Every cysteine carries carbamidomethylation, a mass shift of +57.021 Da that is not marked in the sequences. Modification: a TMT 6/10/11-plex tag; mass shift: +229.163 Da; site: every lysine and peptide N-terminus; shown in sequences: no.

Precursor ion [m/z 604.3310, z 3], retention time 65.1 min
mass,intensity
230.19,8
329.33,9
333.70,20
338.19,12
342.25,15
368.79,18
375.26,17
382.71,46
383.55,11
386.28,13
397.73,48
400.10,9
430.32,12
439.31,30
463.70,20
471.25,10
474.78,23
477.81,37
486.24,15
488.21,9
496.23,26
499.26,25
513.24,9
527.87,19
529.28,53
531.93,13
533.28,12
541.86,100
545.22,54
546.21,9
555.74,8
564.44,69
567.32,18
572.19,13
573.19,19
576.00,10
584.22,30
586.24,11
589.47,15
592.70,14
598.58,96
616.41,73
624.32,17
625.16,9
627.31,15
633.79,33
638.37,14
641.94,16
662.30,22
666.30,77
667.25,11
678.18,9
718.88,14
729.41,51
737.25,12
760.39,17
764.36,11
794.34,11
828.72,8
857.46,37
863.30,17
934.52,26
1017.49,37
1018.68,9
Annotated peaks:
| m/z | ion |
|---|---|
| 375.26 | y3 +TVR |
| 488.21 | y4 +I |
| 545.22 | y5 +G |
| 616.41 | y6 +A |
| 729.41 | y7 +L |
| 857.46 | y8 +Q |
| 1017.49 | y9 +C |
| 573.19 | y10++ +Q |
| 641.94 | y11++ +H |
| 430.32 | b2 +EA |
| 529.28 | b3 +V |
| 666.30 | b4 +H |
| 333.70 | b4++ |
| 794.34 | b5 +Q |
| 397.73 | b5++ |
| 477.81 | b6++ +C |
| 541.86 | b7++ +Q |
| 633.79 | b9++ +LA |
| 662.30 | b10++ +G |
| 718.88 | b11++ +I |
| 471.25 | y4-NH3 |
| 760.39 | b12-H2O++ |
| 638.37 | a4 |
| 546.21 | y5 13C |
| 667.25 | b4 13C |
| 1018.68 | y9 13C |
Call: EAVHQCQLAGITVR
Probability correct: 99%
PTMs: only the fixed ones | Elemental formula: C74[13C]4H132N23[15N]O23S | Cleavages seen: 10 of 13 | Taxon: Paratrimastix pyriformis | Order taken from the database: E1-A2, T12-R14

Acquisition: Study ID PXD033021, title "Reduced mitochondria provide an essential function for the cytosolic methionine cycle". The material is from Paratrimastix pyriformis. The sample: material: cells; tmt channels: differential centrifugation subcellular fractions (LOPIT). Protein digestion was performed with trypsin. Tandem mass spectra were obtained on Orbitrap Fusion by means of CID fragmentation. Fragment m/z values are accurate only to about 0.5.